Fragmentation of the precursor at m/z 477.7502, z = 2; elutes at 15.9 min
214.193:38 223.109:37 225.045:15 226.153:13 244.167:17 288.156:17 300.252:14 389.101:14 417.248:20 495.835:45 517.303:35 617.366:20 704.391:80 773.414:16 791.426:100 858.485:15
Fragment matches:
y6: 791.426
y5: 704.391
a2: 223.109
y3: 417.248
y4: 617.366
internal-SK(+72.02): 288.156
y6-18: 773.414
Suggested sequence: YSSK(+72.02)LER
Estimated confidence: high
Formula: C41H67N11O15; Theoretical neutral mass: 953.4818 Da; Error: +4.2 ppm; Intensity explained: 58%; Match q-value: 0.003; Protein match: Histone-lysine N-methyltransferase SETD2 (SETD2, Q9BYW2); Location: 510-516; Protein's organism: Homo sapiens

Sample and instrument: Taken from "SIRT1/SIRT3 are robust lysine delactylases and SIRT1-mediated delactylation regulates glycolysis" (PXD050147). Taxon: Homo sapiens. Enzyme used for proteolysis: trypsin. MS/MS on Q Exactive HF, fragmentation by HCD.